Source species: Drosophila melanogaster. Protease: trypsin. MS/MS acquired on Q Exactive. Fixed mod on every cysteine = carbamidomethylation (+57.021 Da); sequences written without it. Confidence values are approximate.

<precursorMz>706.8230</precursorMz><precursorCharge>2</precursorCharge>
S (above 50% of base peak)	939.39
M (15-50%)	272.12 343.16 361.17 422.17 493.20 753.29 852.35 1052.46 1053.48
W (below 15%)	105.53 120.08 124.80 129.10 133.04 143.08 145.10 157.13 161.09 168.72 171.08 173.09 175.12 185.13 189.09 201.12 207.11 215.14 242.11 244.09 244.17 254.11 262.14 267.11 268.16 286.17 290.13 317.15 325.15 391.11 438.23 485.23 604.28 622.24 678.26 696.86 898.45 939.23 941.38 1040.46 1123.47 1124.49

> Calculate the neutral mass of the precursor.
Applying (m/z − 1.00728) × 2 yields 1411.631 Da.

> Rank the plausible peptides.
TSTAISVMEACDK
How sure: 99%
Runners-up: none

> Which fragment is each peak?
y1-H2O 129.10; immonium C(cam) 133.04; internal TA-CO 145.10; internal AI-CO 157.13; a2 161.09; b2-H2O 171.08; internal TA 173.09; internal AI 185.13; b2 189.09; internal IS 201.12; y2 262.14; internal TAI-H2O 268.16; b3-H2O 272.12; internal TAI 286.17; b3 290.13; b4-H2O 343.16; b4 361.17; y3 422.17; y4 493.20; y11-NH3(2+) 604.28; y5 622.24; y6 753.29; y7 852.35; y8 939.39; y9 1052.46

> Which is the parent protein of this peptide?
Dynein axonemal heavy chain 2 (kl-2, Q5LJP0), residues 2444 to 2456 (not unique: other genes encoding it, 1).